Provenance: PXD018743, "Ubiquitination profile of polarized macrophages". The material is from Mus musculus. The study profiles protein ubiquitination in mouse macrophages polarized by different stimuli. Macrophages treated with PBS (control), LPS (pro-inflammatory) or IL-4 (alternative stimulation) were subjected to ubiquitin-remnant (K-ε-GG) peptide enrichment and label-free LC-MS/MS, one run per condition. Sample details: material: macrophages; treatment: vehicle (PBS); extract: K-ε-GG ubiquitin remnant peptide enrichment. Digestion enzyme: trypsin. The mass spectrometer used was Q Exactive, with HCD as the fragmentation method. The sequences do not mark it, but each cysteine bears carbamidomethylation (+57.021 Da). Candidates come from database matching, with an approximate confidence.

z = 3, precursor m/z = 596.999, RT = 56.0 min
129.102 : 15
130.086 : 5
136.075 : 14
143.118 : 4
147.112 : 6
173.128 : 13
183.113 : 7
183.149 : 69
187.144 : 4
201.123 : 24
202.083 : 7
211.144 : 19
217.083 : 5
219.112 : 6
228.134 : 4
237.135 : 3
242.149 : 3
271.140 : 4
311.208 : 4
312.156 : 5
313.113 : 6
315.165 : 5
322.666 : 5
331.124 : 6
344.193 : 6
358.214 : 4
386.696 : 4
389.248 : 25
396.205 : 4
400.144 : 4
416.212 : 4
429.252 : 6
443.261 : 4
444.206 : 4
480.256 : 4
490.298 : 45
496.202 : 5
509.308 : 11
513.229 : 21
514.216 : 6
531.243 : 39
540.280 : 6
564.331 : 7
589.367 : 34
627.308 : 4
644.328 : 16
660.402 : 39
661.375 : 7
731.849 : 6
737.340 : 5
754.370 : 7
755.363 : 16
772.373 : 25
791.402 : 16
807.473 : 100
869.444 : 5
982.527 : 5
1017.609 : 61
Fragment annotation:
y1: 147.112
y2: 389.248
y3: 490.298
y4: 589.367
y5: 660.402
y6: 807.473
y8: 1017.609
y8++: 509.308
b2: 201.123
b5: 531.243
b6: 644.328
b7: 772.373
b8: 869.444
b9: 982.527
y1-H2O: 129.102
y1-NH3: 130.086
y9-H2O++: 564.331
b2-H2O: 183.113
b3-H2O: 312.156
b5-H2O: 513.229
b5-NH3: 514.216
b6-NH3: 627.308
b7-H2O: 754.370
b7-NH3: 755.363
a2: 173.128
internal PI-CO: 183.149
internal SN: 202.083
internal PI: 211.144
internal SE: 217.083
internal FA: 219.112
internal NI: 228.134
internal IQ: 242.149
internal ESN-H2O: 313.113
internal SNI: 315.165
internal ESN: 331.124
internal TK[GG]: 344.193
internal PIF: 358.214
internal PIFA: 429.252
internal VTK[GG]: 443.261
internal ESNI: 444.206
Candidates:
* LSESNIQPIFAVTK[GG]K [very high, 99%]
Mods: a diglycine remnant of ubiquitin on K14; Theoretical neutral mass: 1787.9781 Da; Backbone bonds with an ion: 11 of 14; Protein match: Integrin beta-2 (Itgb2, P11835); Residues: 312-326; Organism: Mus musculus; Neutral mass: 1787.975 Da